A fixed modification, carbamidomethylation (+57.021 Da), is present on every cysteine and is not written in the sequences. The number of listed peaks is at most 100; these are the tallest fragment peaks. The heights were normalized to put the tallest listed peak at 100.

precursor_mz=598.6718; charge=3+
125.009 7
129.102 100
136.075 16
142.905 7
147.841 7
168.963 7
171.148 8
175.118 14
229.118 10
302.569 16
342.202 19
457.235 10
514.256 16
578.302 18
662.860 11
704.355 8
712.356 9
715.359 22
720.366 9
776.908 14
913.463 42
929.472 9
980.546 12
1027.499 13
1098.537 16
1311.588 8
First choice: LKLDLLANPTHGAQFR
Reliability: 98%
Mass error: -0.7 ppm | Share of listed intensity explained: 50% | Bond coverage: 9 of 15 | Protein: Coatomer subunit delta (ASPBRDRAFT_39296, A0A1L9UR04) | Protein's organism: Aspergillus brasiliensis
What each peak is:
- y8, 913.463
- y6, 715.359
- internal LDL, 342.202
- y5, 578.302
- y9^2, 514.256
- y10, 1098.537
- y14^2, 776.908
- y1, 175.118
- y9, 1027.499
- y12^2, 662.860
- internal LD, 229.118
- y8^2, 457.235
- y13^2, 720.366

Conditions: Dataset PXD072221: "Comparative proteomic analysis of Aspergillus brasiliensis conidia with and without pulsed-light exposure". The material is from Aspergillus brasiliensis CBS 101740. Sample conditions: strain: CBS 101740; material: conidia; treatment: pulsed light; dose: 1.24 J/cm2. Digestion of the proteins employed trypsin. Run on Q Exactive HF.